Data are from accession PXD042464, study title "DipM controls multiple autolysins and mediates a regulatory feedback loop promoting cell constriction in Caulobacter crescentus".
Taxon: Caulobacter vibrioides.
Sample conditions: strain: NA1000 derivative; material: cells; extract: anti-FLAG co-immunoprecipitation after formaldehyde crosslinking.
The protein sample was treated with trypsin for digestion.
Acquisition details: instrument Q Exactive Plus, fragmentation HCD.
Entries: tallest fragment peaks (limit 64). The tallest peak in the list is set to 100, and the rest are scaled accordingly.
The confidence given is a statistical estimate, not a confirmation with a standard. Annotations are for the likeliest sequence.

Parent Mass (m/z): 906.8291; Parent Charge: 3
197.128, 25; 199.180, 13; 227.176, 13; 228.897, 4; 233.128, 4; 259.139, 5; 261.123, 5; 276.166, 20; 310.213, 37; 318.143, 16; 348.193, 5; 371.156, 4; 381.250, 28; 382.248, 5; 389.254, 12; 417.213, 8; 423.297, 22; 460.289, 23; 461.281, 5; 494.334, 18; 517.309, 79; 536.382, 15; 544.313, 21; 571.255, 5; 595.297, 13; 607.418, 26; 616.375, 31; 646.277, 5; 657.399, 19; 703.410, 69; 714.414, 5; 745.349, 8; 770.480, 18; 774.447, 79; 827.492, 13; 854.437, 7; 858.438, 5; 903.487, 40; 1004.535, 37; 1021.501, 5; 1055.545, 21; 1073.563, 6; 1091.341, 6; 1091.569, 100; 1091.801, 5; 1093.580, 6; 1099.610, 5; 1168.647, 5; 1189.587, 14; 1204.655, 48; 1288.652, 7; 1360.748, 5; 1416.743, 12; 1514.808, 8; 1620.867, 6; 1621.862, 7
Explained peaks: y2 276.166 | y3 389.254 | y4 460.289 | y5 517.309 | y6 616.375 | y7 703.410 | y8 774.447 | y9 903.487 | y10 1004.535 | y11 1091.569 | y12 1204.655 | y14 1360.748 | y16 1620.867 | y17^2 854.437 | b2 227.176 | b4 423.297 | b5 536.382 | b6 607.418 | b7 770.480 | b8 827.492 | b15 1514.808 | y2-NH3 259.139 | y11-H2O 1073.563 | a2 199.180 | int(PV) 197.128 | int(PY-CO) 233.128 | int(PY) 261.123 | int(LPV) 310.213 | int(YGP) 318.143 | int(LAY) 348.193 | int(PVLA) 381.250 | int(PYGV) 417.213 | int(PVLAY) 544.313 | y16+i 1621.862
Top hit: ILPVLAYGPSSPYGVLSTEASVGAITR - secure
Mods: none | Mass error: +0.5 ppm | Protein match: M16 family peptidase (CCNA_02661, A0A0H3CB39) | Location: 642-668 | Organism: Caulobacter vibrioides | Observed mass: 2717.465 Da | Order taken from the database: P3-V4, P9-S10, P12-Y13, G14-V15, T26-R27